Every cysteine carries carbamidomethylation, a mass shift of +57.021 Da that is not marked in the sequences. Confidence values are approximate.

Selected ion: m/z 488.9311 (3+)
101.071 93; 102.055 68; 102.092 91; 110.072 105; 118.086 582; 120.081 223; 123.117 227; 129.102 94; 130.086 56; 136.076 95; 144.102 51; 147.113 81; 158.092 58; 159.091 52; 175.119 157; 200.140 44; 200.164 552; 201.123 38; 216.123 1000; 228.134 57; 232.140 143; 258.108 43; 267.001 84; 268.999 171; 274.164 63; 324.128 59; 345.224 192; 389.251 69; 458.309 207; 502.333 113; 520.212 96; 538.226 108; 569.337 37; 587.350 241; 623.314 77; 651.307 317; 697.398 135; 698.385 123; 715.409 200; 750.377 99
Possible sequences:
1) EGHVDLVQELLGR	very high, 99%
Modifications: none | Chemical formula: C63H105N19O21 | Calculated mass: 1463.7732 Da | Explained intensity: 40% | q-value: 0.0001 | Species: Danio rerio
Labelled peaks: y1 (175.119); y2 (232.140); y3 (345.224); y4 (458.309); y5 (587.350); y6 (715.409); b3 (324.128); b5 (538.226); b6 (651.307); b7 (750.377); y1-17 (158.092); y5-18 (569.337); y6-18 (697.398); y6-17 (698.385); b5-18 (520.212); a1 (102.055); a6 (623.314); immonium Q (101.071); immonium H (110.072)

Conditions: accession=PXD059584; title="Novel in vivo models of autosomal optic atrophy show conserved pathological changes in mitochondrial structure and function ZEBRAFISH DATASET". Origin (species): Danio rerio. The sample: material: larval heads. Peptides were produced with trypsin as the protease. Which instrument? Q Exactive. Where isotope peaks gave a fragment's charge, it was converted to its singly charged m/z.